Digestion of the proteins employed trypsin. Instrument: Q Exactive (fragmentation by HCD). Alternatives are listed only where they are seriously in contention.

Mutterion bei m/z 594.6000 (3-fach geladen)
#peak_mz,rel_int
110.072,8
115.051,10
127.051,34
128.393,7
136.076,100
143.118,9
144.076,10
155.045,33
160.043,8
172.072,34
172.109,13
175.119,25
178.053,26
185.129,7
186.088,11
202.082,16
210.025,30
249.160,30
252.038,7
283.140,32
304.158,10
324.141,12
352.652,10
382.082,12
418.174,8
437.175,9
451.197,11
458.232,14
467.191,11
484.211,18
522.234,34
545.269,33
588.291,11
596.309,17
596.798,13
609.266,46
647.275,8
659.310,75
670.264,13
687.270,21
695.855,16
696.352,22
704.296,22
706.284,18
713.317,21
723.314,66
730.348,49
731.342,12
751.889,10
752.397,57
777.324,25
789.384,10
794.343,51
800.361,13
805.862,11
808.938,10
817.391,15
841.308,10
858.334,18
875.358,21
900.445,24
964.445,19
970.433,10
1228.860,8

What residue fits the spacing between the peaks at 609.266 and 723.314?
A residue mass of 114.043, that of asparagine (N), matches the observed gap of 114.048.

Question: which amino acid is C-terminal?
R, arginine.

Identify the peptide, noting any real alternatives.
GNPGQSNYGLANSAM[Oxidation]ER
Confidence in the match: 0.99

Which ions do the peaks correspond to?
- 136.08: Y immonium
- 144.08: a2+
- 155.05: b2-NH3+
- 172.07: b2+
- 175.12: y1+
- 185.13: LA internal
- 186.09: GQ internal
- 202.08: SN internal
- 283.14: PGQ internal
- 304.16: y2+
- 437.18: b5-NH3+
- 451.20: y3+
- 484.21: PGQSN internal
- 522.23: y4+
- 545.27: y5-CH4SO+
- 609.27: y5+
- 647.28: PGQSNY internal
- 659.31: y6-CH4SO+
- 706.28: y6-NH3+
- 723.31: y6+
- 730.35: y7-CH4SO+
- 777.32: y7-NH3+
- 794.34: y7+
- 805.86: y15++
- 858.33: b9-NH3+
- 875.36: b9+
- 964.45: y9+
- 970.43: b10-H2O+

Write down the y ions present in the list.
y1, y2, y3, y4, y5, y6, y7, y9 and y15.

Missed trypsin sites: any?
There are none.

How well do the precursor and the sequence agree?
Error in ppm: -0.9 (calculated m/z 594.6006).